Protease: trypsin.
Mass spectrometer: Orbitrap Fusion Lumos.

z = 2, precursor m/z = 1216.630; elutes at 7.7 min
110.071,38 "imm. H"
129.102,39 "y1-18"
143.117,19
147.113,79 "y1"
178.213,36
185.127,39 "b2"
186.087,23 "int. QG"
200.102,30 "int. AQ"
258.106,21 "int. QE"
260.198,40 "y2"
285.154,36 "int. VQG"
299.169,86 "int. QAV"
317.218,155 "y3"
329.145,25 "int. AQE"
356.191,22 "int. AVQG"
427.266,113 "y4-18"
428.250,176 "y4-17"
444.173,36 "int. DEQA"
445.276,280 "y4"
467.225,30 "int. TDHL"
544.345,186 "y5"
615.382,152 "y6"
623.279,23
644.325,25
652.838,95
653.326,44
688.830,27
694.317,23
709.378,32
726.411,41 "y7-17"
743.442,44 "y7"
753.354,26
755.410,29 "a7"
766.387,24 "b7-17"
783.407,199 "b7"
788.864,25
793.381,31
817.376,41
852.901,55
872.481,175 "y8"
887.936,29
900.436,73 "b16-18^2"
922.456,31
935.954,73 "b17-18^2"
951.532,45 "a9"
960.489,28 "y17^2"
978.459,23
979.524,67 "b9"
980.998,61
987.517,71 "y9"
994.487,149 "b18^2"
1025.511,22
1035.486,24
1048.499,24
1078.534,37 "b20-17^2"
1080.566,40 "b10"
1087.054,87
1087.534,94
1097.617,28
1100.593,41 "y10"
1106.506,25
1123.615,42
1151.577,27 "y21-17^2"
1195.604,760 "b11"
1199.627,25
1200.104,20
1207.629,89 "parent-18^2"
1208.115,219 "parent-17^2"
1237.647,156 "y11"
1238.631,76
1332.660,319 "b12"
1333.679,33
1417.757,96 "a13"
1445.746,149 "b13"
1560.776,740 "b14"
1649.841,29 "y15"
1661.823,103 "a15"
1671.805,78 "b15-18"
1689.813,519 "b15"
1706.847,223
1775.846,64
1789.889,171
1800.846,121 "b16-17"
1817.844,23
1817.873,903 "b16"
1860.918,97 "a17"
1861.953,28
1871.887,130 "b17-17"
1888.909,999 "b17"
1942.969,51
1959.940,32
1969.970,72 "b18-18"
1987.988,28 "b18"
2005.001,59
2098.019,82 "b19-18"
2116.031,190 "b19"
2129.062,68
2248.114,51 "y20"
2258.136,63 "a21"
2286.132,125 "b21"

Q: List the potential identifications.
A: LAAQENRPVTDHLDEQAVQGLK, secure, 99%